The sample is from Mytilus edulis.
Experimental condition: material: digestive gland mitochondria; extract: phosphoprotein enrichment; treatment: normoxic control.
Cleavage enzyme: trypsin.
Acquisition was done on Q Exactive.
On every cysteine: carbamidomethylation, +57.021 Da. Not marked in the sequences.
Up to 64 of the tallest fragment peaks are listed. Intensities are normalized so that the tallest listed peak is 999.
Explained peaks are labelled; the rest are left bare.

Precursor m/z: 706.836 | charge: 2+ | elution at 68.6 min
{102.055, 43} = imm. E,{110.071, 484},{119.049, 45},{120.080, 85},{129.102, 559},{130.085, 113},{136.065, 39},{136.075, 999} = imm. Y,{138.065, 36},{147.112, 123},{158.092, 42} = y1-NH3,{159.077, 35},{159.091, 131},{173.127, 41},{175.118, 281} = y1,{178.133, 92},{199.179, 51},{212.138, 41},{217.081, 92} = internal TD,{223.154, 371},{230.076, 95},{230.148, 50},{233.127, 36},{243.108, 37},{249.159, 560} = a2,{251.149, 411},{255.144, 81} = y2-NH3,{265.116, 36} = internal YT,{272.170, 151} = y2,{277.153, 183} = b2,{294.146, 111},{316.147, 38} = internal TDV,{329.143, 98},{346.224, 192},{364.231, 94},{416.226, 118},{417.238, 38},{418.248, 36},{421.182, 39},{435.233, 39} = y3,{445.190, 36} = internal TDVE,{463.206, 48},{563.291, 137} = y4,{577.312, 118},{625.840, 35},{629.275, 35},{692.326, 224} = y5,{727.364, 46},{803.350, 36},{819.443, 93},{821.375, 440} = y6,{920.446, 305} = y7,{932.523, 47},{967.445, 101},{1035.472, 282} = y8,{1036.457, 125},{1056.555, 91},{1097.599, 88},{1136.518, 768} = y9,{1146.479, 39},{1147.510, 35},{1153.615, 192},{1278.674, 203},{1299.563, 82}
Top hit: LYTDVEEQYPR
ID confidence: high
Elemental formula: C63H93N15O22
Theoretical neutral mass: 1411.6620 Da
Bond coverage: 9 of 10
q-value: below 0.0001
Organism: Mytilus edulis
Measured neutral mass: 1411.657 Da
Residues whose order the peaks leave open: L1-Y2